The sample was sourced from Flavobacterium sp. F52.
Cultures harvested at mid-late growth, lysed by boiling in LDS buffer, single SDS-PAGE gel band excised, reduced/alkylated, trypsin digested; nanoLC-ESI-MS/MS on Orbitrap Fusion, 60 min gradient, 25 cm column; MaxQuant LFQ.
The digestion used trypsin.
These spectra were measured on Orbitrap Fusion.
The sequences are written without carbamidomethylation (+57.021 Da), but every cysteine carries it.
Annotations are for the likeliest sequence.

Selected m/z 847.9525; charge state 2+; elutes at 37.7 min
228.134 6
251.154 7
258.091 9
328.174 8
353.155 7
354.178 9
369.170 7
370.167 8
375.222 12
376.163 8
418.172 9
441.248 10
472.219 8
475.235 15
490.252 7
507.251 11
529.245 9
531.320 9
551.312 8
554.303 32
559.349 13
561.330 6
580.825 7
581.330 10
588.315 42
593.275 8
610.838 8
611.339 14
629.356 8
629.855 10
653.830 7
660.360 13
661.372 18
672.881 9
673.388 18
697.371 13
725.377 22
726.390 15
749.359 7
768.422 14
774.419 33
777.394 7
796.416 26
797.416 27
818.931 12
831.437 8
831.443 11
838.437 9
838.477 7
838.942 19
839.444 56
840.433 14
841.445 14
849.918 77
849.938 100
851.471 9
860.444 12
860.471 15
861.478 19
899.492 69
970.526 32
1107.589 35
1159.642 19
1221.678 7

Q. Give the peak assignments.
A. 559.349 = y5; 673.388 = y6 +N; 899.492 = y8 +PE; 970.526 = y9 +A; 1107.589 = y10 +H; 554.303 = y10(2+); 610.838 = y11(2+) +L; 660.360 = y12(2+) +V; 774.419 = y14(2+) +PM; 376.163 = b3 +FPM; 475.235 = b4 +V; 588.315 = b5 +L; 725.377 = b6 +H; 796.416 = b7 +A; 653.830 = b12(2+); 441.248 = y8-H2O(2+); 768.422 = a7; 838.942 = precursor-H2O(2+); 839.444 = precursor-NH3(2+); 228.134 = int(NI); 797.416 = b7 M+1

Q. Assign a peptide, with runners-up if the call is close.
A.
#1 FPMVLHAPENIGLTR: 99%

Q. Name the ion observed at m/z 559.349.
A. The m/z 559.349 peak is y5, meaning the last 5 residues (IGLTR), charge 1+.

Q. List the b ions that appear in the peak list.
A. b3, b4, b5, b6, b7 and b12.

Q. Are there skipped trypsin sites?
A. It has none.

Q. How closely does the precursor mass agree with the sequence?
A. With a calculated m/z of 847.9560, the error comes to -4.1 ppm.